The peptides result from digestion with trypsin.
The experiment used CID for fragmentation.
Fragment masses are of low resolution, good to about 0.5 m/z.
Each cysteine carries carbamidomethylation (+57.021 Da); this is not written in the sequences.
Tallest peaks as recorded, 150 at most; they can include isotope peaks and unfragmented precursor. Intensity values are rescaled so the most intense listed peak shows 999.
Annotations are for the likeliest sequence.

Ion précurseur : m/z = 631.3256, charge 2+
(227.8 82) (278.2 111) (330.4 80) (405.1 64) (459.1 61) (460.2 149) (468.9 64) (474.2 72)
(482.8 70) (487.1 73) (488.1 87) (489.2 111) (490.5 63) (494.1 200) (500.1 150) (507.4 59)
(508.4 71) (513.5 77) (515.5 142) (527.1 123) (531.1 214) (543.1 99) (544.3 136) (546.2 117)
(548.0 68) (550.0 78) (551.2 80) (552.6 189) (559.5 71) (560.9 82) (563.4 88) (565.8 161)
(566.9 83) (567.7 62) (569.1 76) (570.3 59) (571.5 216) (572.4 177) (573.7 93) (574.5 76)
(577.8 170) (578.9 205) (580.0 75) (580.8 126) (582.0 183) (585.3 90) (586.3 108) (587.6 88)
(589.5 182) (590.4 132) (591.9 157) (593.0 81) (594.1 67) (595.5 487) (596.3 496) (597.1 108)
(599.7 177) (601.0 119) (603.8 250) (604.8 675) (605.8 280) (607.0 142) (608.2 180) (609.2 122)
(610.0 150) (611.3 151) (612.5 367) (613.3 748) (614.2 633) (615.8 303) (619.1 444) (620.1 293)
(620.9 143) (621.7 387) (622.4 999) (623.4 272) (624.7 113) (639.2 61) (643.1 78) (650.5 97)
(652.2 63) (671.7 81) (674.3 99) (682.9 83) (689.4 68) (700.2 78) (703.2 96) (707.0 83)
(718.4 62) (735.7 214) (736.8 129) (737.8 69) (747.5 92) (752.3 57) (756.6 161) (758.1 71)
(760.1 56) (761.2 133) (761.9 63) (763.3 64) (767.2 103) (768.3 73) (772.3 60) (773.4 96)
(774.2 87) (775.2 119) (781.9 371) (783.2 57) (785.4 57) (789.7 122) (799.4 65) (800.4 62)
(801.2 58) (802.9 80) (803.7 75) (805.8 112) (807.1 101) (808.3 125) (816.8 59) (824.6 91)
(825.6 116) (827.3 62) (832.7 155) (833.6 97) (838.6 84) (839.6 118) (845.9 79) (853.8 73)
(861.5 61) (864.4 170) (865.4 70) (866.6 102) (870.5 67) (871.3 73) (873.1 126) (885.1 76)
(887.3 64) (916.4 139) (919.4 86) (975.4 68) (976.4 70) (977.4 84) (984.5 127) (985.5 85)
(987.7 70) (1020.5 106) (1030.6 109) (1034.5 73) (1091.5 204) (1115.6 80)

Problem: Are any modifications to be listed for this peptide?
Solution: The answer is no.

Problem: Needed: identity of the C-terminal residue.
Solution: Lysine (K).

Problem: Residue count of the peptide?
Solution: Its length is 12 residues.

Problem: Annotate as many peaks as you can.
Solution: y2 at 278.2, y4 at 494.1, b6 at 527.1, precursor-H2O²⁺ at 622.4, y6-NH3 at 718.4, y7 at 864.4, y7 iso1 at 865.4, y8 at 977.4, b10 at 984.5, b10 iso1 at 985.5, y9 at 1034.5, y10 at 1091.5, b11 at 1115.6

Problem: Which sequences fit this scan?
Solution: VAGGLEQLTDMK 99%

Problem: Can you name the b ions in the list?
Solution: b6, b10 and b11.